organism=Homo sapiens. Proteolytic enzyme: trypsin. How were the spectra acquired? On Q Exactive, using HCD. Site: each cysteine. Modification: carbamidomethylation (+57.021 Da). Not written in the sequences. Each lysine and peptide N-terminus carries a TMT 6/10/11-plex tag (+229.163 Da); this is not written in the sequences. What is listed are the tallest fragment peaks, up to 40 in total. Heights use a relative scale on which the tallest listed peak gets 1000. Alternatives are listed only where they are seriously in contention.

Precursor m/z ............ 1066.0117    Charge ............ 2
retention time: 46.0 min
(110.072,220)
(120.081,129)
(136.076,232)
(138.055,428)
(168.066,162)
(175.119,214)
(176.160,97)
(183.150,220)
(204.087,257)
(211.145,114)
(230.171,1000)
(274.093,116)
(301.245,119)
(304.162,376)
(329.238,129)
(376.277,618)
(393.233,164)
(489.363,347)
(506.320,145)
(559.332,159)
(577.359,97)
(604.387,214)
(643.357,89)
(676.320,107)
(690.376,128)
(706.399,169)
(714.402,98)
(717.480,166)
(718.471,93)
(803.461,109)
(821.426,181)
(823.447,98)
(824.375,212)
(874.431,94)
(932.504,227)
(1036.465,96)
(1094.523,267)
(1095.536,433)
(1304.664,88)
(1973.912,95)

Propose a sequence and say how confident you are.
VTEMLEYPDYELDER
Confidence in the match: secure, 99%

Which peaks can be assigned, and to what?
imm Y (136.076) | y(1) (175.119) | intact tag (230.171) | a(1) (301.245) | y(2) (304.162) | b(1) (329.238) | b(3) (559.332) | b(4) (690.376) | b(5) (803.461) | y(6) (824.375) | b(6) (932.504) | y(8) (1036.465)

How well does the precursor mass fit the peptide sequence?
Against the calculated m/z of 1066.0088, the error is +2.7 ppm.

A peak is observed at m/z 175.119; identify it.
The m/z 175.119 peak is y(1), meaning the last residue (R), charge 1+.

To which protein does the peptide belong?
Titin (TTN, Q8WZ42), residues 31054 to 31068.

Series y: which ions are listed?
y1, y2, y6 and y8.